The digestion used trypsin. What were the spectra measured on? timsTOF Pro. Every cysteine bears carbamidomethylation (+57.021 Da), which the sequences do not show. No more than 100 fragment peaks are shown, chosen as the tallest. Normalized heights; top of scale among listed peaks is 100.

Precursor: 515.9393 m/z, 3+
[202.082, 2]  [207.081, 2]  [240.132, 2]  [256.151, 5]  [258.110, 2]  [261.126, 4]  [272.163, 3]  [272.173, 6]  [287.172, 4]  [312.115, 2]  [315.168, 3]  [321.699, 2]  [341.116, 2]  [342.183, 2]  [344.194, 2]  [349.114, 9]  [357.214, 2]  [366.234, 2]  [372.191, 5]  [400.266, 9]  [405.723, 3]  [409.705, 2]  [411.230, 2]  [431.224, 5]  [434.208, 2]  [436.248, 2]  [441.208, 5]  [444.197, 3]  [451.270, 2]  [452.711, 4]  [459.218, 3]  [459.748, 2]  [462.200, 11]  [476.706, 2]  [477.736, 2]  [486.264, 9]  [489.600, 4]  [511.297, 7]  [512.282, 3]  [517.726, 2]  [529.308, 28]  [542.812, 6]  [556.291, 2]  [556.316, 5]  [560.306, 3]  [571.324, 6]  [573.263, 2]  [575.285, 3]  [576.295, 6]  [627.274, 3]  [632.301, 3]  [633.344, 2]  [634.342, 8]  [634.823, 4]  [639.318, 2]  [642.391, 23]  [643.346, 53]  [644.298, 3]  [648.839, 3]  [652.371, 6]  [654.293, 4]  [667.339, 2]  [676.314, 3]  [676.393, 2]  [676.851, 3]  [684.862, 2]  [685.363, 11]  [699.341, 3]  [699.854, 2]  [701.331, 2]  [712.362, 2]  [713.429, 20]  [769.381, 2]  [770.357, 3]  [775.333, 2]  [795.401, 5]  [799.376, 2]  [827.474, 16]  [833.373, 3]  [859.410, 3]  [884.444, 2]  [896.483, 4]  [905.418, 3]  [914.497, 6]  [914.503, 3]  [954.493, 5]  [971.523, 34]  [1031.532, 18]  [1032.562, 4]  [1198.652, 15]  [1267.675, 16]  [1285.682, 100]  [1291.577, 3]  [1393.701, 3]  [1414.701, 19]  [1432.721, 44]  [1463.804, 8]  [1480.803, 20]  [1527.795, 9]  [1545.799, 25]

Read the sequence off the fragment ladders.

The precursor ion at m/z 515.9393 carries charge 3+, so its neutral mass is 1544.796 Da.

y series, C-terminal end first, starting from the mass of water plus a proton (19.018):
y2 272.173: +253.155 = a gap that may be P + R (this step gives no order)
y3 400.266: +128.093 = K
y4 529.308: +129.042 = E
y5 642.391: +113.083 = L/I
y6 713.429: +71.038 = A
y7 827.474: +114.045 = N
y8 914.503: +87.029 = S
y9 971.523: +57.020 = G
y(n) 1198.652: +227.129 = a gap that may be A + R, or L/I + N, or Q + V (this step gives no order)
y(n) 1285.682: +87.030 = S
y(n) 1432.721: +147.039 = M(+15.99)
From the final y ion to the whole peptide (MH+): 113.08 = L/I

The b series goes from the N-terminus, and its starting value is a proton (1.007):
b2 261.126: +260.119 = a gap that may be L/I + M(+15.99), or P + Y (this step gives no order)
b(n) 462.200: +201.074 = a gap that may be N + S (this step gives no order)
b(n) 575.285: +113.085 = L/I
b(n) 632.301: +57.016 = G
b(n) 833.373: +201.072 = a gap that may be N + S (this step gives no order)

Joining the ladders at b 462.200 and y 1198.652: 114.04 = a mass that would fit N, or G + G

Result: LM(ox)S[114.04]LGSNALEK[253.155], incomplete where a mass is shown. L stands for leucine or isoleucine, which have the same mass.

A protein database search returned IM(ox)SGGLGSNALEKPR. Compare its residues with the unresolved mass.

114.04: GG, 114.043 by calculation
253.155: PR, 253.154 by calculation
Whole peptide: calculated 1544.798 Da, measured 1544.796.

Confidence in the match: secure
What each peak is: y2 at 272.173; y3 at 400.266; y4 at 529.308; y5 at 642.391; y5++ at 321.699; y6 at 713.429; y6++ at 357.214; y7 at 827.474; y8 at 914.503; y9 at 971.523; y9++ at 486.264; y10++ at 542.812; y11++ at 571.324; y12 at 1198.652; y13 at 1285.682; y13++ at 643.346; y14 at 1432.721; b2 at 261.126; b5 at 462.200; b6 at 575.285; b7 at 632.301; b9 at 833.373; y4-H2O at 511.297; y4-NH3 at 512.282; y4-H2O++ at 256.151; y7-NH3++ at 405.723; y8-H2O at 896.483; y9-NH3 at 954.493; y13-H2O at 1267.675; y13-H2O++ at 634.342; y14-H2O at 1414.701; b8-H2O at 701.331; b9-CH4SO at 769.381; a5 at 434.208; prec at 1545.799; internal SN at 202.082; internal SGGL at 315.168; internal M(ox)SGG at 349.114